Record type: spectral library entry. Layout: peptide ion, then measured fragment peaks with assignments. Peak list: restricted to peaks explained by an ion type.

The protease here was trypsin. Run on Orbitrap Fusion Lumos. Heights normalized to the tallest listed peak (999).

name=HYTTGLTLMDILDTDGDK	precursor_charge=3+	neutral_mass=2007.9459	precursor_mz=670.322
#Ion m/z	RA	label
104.053	125	Imm-M
110.071	70	Imm-H
129.102	48	y1-H2O
147.112	74	y1
187.144	57	LT-CO internal
201.122	105	DI-CO internal
215.138	52	LT internal
217.081	51	DT internal
229.118	80	DI internal
247.075	96	MD internal
262.140	61	y2
273.134	79	a2
301.128	211	b2
319.160	289	y3
360.157	169	LMD internal
434.188	103	y4
535.234	359	y5
560.246	216	b5
632.247	74	y6-H2O
645.336	101	a6
650.262	614	y6
673.327	380	b6
756.366	999	b7-H2O
763.345	743	y7
774.378	585	b7
869.453	184	b8-H2O
876.427	239	y8
887.461	318	b8
973.446	75	y9-H2O
991.455	645	y9
1122.499	357	y10
1133.527	416	b10
1246.611	56	b11
Confidence: very high, 99%

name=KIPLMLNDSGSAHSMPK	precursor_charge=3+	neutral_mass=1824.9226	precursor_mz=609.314
#Ion m/z	RA	label
129.102	999	y1-H2O
242.185	88	b2
244.165	278	y2
342.184	225	PLM internal
462.236	84	y4
599.295	92	y5
814.390	107	y8
901.415	203	y9
1016.448	140	y10
1130.490	396	y11
1243.573	89	y12
1374.613	231	y13
1487.694	82	y14
1584.748	365	y15
Confidence: very high, 99%

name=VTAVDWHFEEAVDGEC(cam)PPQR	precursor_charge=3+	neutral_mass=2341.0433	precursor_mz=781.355
#Ion m/z	RA	label
173.128	324	a2
175.119	210	y1
183.113	241	b2-H2O
201.123	232	b2
254.150	311	b3-H2O
480.256	214	y4-NH3
497.283	856	y4
657.313	578	y5
843.376	836	y7
958.404	999	y8
1057.475	249	y9
1128.502	195	y10
1214.549	167	b10
1257.558	153	y11
1285.589	207	b11
1386.597	181	y12
1533.661	236	y13
Confidence: very high, 99%

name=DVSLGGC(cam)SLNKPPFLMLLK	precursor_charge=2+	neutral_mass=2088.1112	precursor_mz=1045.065
#Ion m/z	RA	label
129.102	133	y1-H2O
130.086	57	y1-NH3
147.113	136	y1
173.128	66	SL-CO internal
187.108	235	a2
201.123	63	SL internal
215.102	187	b2
243.145	57	NK internal
245.130	56	PF internal
260.197	176	y2
284.123	263	b3-H2O
302.134	254	b3
342.180	68	PPF internal
358.210	92	PFL internal
373.280	91	y3
397.208	82	b4-H2O
455.265	134	PPFL internal
475.197	59	C(cam)SLN internal
504.321	101	y4
586.305	214	PPFLM internal
617.402	56	y5
699.389	232	PPFLML internal
861.530	98	y7
958.578	999	y8
1086.681	130	y9
1200.714	137	y10
1313.804	63	y11
1400.830	86	y12
1617.895	45	y14
1674.910	88	y15
1875.025	88	y17
Confidence: very high, 99%

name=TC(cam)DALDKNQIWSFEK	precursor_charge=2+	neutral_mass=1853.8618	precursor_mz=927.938
#Ion m/z	RA	label
120.081	215	Imm-F
129.102	338	y1-H2O
130.086	277	y1-NH3
147.113	364	y1
159.091	334	Imm-W
234.090	165	a2
235.107	125	SF internal
258.144	450	y2-H2O
262.085	508	b2
276.064	254	C(cam)D internal
276.155	386	y2
347.100	259	C(cam)DA internal
356.191	305	NQI internal
377.111	999	b3
423.223	428	y3
448.150	634	b4
510.254	974	y4
696.336	864	y5
809.416	229	y6
900.380	154	b8-H2O
918.391	149	b8
919.422	123	parent-NH3++
1046.455	245	b9
1051.517	413	y8
1159.534	228	b10
1179.618	273	y9
1294.629	470	y10
1478.752	211	y12
1854.861	572	parent
Confidence: very high, 99%